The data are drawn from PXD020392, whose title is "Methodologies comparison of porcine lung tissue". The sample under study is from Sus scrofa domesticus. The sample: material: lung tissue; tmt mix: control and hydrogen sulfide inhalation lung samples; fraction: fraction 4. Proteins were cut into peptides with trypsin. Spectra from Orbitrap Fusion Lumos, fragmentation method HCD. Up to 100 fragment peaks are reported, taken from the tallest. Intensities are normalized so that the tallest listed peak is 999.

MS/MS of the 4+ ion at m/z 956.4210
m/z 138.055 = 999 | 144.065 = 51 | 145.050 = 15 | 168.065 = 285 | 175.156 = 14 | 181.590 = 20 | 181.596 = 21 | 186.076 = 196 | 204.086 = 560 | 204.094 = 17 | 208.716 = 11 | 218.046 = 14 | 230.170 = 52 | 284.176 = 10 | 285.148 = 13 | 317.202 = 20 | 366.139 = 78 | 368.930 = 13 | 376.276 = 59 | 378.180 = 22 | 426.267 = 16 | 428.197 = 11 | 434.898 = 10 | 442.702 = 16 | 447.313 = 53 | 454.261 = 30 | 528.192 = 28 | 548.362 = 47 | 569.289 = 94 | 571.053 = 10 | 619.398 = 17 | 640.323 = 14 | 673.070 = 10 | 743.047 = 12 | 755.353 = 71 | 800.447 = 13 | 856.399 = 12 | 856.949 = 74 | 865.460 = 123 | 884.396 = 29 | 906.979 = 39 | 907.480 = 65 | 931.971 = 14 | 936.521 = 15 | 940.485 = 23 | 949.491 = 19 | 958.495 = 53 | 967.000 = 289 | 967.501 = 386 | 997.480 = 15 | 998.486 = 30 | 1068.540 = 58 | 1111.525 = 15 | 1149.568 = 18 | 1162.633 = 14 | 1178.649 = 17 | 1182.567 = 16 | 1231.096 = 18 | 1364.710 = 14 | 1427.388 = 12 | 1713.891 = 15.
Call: (tmt)-SHDADELNATAK(tmt), glycosylated (about 2093 Da of glycan, composition uncertain)
Reliability: fairly confident
Observed mass: 3821.655 Da
Interpreted peaks: 138.055 (oxonium HexNAc fragment) | 144.065 (oxonium HexNAc fragment) | 168.065 (oxonium HexNAc-2H2O) | 186.076 (oxonium HexNAc-H2O) | 204.086 (oxonium HexNAc) | 230.170 (intact tag) | 285.148 (b3 2+) | 317.202 (b1) | 366.139 (oxonium HexHexNAc) | 376.276 (y1) | 378.180 (b5 2+) | 426.267 (a2) | 442.702 (b6 2+) | 447.313 (y2) | 454.261 (b2) | 528.192 (oxonium Hex2HexNAc) | 548.362 (y3) | 569.289 (b3) | 619.398 (y4) | 640.323 (b4) | 755.353 (b5) | 856.399 (a6) | 865.460 (Y0 2+) | 884.396 (b6) | 967.000 (Y1 2+) | 967.501 (Y1 2+ iso1) | 997.480 (b7) | 1068.540 (Y2 2+) | 1111.525 (b8) | 1149.568 (Y3 2+) | 1182.567 (b9)